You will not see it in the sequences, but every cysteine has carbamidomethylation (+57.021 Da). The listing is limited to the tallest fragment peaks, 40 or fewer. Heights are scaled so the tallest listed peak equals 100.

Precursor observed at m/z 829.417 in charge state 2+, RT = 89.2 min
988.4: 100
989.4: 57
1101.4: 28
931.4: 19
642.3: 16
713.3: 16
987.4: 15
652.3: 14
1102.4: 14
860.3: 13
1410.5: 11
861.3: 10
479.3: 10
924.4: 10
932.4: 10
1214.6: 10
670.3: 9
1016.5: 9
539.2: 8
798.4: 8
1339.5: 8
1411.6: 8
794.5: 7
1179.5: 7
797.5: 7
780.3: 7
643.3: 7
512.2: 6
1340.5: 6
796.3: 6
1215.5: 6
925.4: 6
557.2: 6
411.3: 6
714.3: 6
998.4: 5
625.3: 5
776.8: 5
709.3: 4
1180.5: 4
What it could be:
1. AGSVELLGAM(+15.99)AYCAPK(+4.03) (confidence 0.99)
Elemental formula: C71H112[2H]4N18O23S2 | Calculated monoisotopic mass: 1656.8153 Da | Backbone bonds with an ion: 10 of 15 | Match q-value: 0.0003 | Precursor neutral mass: 1656.819 Da | Stretches of unproven order: A1-E5, P15-K16
Assignments: 479.3 y4+ | 642.3 y5+ | 713.3 y6+ | 860.3 y7+ | 931.4 y8+ | 988.4 y9+ | 1101.4 y10+ | 1214.6 y11+ | 557.2 b6+ | 670.3 b7+ | 798.4 b9+ | 1016.5 b11+ | 1179.5 b12+ | 1339.5 b13+ | 1410.5 b14+ | 625.3 y5-NH3+ | 539.2 b6-H2O+ | 652.3 b7-H2O+ | 709.3 b8-H2O+ | 780.3 b9-H2O+ | 998.4 b11-H2O+ | 643.3 y5+ iso1 | 714.3 y6+ iso1 | 932.4 y8+ iso1 | 989.4 y9+ iso1 | 1102.4 y10+ iso1 | 1180.5 b12+ iso1 | 1215.5 y11+ iso1 | 1340.5 b13+ iso1 | 1411.6 b14+ iso1

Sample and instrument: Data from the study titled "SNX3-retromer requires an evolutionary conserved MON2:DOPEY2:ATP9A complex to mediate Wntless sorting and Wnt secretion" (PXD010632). Species sampled: Homo sapiens. The study identifies interaction partners of the retromer-associated sorting nexin SNX3 in human cells to understand how SNX3-retromer sorts the Wnt chaperone Wntless. GFP, GFP-SNX3 and GFP-SNX12 expressing RPE-1 cells were SILAC-labelled, immunoisolated with GFP traps, pooled and analysed together in one multiplexed LC-MS/MS dataset. enzyme=trypsin. The instrument in this experiment was LTQ Orbitrap Velos; ions were fragmented by CID. Fragment masses are of low resolution, good to about 0.5 m/z.